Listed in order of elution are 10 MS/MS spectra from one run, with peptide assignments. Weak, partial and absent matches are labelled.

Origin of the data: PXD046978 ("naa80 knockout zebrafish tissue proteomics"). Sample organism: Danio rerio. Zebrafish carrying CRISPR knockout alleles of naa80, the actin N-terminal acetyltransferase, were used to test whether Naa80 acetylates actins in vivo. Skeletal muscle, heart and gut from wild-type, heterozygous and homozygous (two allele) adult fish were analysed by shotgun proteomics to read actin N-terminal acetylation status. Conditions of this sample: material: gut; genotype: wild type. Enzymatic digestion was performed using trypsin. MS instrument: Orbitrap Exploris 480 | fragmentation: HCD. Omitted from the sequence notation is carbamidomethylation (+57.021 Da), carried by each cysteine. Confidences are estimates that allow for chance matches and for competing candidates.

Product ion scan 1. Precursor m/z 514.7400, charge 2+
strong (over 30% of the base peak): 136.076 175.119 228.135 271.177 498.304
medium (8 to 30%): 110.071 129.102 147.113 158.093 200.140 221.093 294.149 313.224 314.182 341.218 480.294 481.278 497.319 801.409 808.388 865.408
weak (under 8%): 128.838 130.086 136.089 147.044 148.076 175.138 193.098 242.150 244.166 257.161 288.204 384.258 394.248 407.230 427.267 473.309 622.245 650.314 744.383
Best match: YGGTNEIM(+15.99)K (confidence 95%)
Protein match: Long-chain specific acyl-CoA dehydrogenase, mitochondrial (acadl, Q7ZYX3) | Protein's organism: Danio rerio | Peptide ends: one end was not made by the enzyme | Order not shown by the fragments: G3-T4, N5-E6
What each peak is:
136.076: immonium Y
129.102: y1-H2O+
801.409: y8-CH4SO+
865.408: y8+
221.093: b2+
294.149: y2+
147.113: y1+
808.388: y7+
193.098: a2+
650.314: y5+
130.086: y1-NH3+
622.245: b6+
407.230: y3+

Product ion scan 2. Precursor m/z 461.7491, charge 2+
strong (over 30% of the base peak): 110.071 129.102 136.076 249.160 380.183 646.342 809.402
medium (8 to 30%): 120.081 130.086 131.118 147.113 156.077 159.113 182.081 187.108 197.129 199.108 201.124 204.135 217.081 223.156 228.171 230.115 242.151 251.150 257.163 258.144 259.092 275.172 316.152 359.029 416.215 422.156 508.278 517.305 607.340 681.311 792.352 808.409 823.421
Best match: VSEVKPTY (confidence 95%)
Peptide ends: one end was not made by the enzyme | Order not shown by the fragments: P6-T7
What each peak is:
136.076: immonium Y
380.183: y3+
823.421: y7+
159.113: a2+
187.108: b2+
607.340: y5+
182.081: y1+
508.278: y4+
316.152: b3+

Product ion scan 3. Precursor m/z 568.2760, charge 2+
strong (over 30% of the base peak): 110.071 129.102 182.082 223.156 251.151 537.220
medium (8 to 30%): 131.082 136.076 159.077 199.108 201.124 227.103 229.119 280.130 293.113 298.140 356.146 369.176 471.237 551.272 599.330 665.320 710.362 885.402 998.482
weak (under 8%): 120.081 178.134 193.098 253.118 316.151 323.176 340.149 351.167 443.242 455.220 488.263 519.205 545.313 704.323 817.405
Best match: HLGYKPEEY (confidence 98%)
Protein match: Unconventional myosin-Ic (myo1cb, A0A286Y9H2) | Protein's organism: Danio rerio | Peptide ends: one end was not made by the enzyme | Order not shown by the fragments: G3-Y4, P6-E8
What each peak is:
110.071: immonium H
251.151: b2+
223.156: a2+
182.082: y1+
537.220: y4+
136.076: immonium Y
885.402: y7+
356.146: int. PEE
293.113: y2-H2O+
227.103: int. PE
471.237: b4+
998.482: y8+
599.330: b5+
665.320: y5+
199.108: int. PE-CO
443.242: a4+
519.205: y4-H2O+

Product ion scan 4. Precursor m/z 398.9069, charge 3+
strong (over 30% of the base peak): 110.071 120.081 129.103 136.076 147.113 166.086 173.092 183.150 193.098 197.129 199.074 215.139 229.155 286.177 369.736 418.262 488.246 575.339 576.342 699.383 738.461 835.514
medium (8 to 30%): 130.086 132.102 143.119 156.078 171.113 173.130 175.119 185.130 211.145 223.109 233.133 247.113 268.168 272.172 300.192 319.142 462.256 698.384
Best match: VM(+15.99)IPPQLKPR (confidence 99%)
Protein match: Cytoplasmic aconitate hydratase (aco1, F1QM42) | Protein's organism: Danio rerio | Peptide ends: one end was not made by the enzyme | Order not shown by the fragments: V1-M2, P5-K8
What each peak is:
418.262: y7++
369.736: y6++
738.461: y6+
835.514: y7+
175.119: y1+
272.172: y2+
247.113: b2+

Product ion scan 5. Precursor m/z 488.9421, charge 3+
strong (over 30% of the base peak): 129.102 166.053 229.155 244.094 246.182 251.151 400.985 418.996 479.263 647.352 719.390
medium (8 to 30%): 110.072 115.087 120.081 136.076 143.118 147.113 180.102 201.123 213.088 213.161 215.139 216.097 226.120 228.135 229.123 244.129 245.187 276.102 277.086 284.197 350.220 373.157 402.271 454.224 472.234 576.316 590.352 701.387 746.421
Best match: LHVEPAVETSGVKV (confidence 99%)
Protein match: Filamin-A isoform X1 (flna, A0A8M3AYA1) | Protein's organism: Danio rerio | Peptide ends: one end was not made by the enzyme | Order not shown by the fragments: L1-H2, T9-S10, G11-V12, K13-V14
What each peak is:
647.352: b6+
479.263: b4+
229.155: y2-NH3+
246.182: y2+
251.151: b2+
719.390: y7+
590.352: y6+
746.421: b7+
350.220: b3+
701.387: y7-H2O+
244.129: int. SGV
402.271: y4+
226.120: int. SGV-H2O
576.316: b5+
110.072: immonium H

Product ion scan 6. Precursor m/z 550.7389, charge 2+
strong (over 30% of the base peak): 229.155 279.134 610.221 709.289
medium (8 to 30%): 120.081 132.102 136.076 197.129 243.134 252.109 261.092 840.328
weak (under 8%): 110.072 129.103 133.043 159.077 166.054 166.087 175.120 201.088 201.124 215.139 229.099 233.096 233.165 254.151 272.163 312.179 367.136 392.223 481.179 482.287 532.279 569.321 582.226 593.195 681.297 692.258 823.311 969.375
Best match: NHDNEVMEL (confidence 99%)
Peptide ends: one end was not made by the enzyme | Order not shown by the fragments: N1-H2
What each peak is:
610.221: b5+
709.289: b6+
243.134: y2-H2O+
132.102: y1+
840.328: b7+
252.109: b2+
593.195: b5-NH3+
692.258: b6-NH3+
110.072: immonium H
681.297: a6+
481.179: b4+
367.136: b3+
823.311: b7-NH3+
969.375: b8+
582.226: a5+

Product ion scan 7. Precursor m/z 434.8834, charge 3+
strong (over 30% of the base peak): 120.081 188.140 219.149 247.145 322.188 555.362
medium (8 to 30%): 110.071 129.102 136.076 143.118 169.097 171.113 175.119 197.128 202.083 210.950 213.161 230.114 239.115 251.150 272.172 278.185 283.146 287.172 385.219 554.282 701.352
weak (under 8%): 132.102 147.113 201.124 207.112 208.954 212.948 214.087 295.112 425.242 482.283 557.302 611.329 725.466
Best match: FM(+15.99)APDIEAVHR with an M+1 precursor (confidence 45%)
What each peak is:
120.081: immonium F
110.071: immonium H
175.119: y1+
482.283: y4+
611.329: y5+
295.112: b2+

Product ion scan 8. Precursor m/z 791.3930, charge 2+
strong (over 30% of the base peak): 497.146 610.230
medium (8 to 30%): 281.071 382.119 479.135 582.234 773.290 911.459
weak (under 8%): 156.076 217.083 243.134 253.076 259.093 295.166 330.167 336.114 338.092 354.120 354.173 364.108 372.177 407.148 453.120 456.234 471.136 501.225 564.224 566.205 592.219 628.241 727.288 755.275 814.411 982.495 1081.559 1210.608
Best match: EEIEVAPPQEGEVR (confidence 90%)
Protein match: Alcohol dehydrogenase 8b isoform X1 (adh8b, A0AC58H0Q9) | Protein's organism: Danio rerio | Peptide ends: one end was not made by the enzyme | Order not shown by the fragments: P8-R14
What each peak is:
911.459: y8+
982.495: y9+
259.093: b2+
1081.559: y10+
456.234: y8++
1210.608: y11+
501.225: b4+
814.411: y7+
372.177: b3+

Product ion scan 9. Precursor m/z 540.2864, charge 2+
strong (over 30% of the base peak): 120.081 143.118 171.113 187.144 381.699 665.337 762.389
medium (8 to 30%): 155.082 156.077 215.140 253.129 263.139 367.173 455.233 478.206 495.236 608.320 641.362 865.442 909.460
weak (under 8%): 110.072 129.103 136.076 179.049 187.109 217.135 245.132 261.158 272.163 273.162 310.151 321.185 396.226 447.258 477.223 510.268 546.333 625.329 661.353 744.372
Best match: TLGFDVSVNK (confidence 75%)
What each peak is:
120.081: immonium F
187.144: a2+
865.442: y8+
215.140: b2+
129.103: y1-H2O+
261.158: y2+
661.353: y6+
546.333: y5+
447.258: y4+
272.163: b3+

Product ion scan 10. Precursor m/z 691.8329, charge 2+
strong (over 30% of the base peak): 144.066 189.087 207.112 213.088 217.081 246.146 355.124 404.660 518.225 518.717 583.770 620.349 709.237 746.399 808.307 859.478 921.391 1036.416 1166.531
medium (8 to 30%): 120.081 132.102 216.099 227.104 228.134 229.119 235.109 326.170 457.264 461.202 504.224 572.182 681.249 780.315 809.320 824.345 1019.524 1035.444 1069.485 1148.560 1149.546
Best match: SFECIGNVGIMR (confidence 80%)
What each peak is:
746.399: y7+
207.112: a2+
859.478: y8+
235.109: b2+
1019.524: y9+
1148.560: y10+
120.081: immonium F